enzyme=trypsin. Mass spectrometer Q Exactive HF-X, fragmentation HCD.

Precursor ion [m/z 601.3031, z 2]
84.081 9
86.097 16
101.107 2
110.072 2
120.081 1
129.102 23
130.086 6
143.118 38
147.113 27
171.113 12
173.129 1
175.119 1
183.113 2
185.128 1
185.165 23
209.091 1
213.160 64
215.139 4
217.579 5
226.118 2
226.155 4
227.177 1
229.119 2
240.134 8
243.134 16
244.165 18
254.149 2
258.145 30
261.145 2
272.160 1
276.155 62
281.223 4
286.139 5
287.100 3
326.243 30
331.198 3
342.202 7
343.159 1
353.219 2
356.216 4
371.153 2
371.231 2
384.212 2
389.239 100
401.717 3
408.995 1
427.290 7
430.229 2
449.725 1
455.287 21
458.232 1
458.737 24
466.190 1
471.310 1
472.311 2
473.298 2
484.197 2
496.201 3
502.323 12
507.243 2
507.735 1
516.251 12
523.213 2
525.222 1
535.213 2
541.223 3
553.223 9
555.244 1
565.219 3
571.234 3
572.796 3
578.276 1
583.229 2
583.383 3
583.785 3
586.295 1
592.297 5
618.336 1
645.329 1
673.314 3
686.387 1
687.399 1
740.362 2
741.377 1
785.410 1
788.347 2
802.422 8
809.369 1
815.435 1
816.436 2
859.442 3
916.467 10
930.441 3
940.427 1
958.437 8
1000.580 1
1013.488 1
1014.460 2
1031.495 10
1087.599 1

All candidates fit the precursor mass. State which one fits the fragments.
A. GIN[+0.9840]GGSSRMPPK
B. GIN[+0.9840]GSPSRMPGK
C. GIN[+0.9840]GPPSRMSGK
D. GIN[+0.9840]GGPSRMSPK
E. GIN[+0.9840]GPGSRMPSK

GIN[+0.9840]GGPSRMSPK, labeled D.

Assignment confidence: 99%
Fragment annotation:
143.118: a2+
258.145: a3+
147.113: y1+
458.737: y9++
129.102: y1-H2O+
244.165: y2+
86.097: immonium L/I
516.251: y10++
171.113: b2+
1031.495: y10+
916.467: y9+
84.081: immonium K-NH3
958.437: b10+
802.422: y7+
130.086: y1-NH3+
592.297: precursor-H2O++
286.139: b3+
226.155: y2-H2O+
859.442: y8+
401.717: y7++
331.198: y3+
572.796: y11++
930.441: a10+
740.362: b8+
1014.460: y10-NH3+
430.229: y8++
507.243: y10-H2O++
101.107: immonium K
343.159: b4+
449.725: y9-H2O++
1013.488: y10-H2O+
940.427: b10-H2O+
507.735: y10-NH3++
618.336: y5+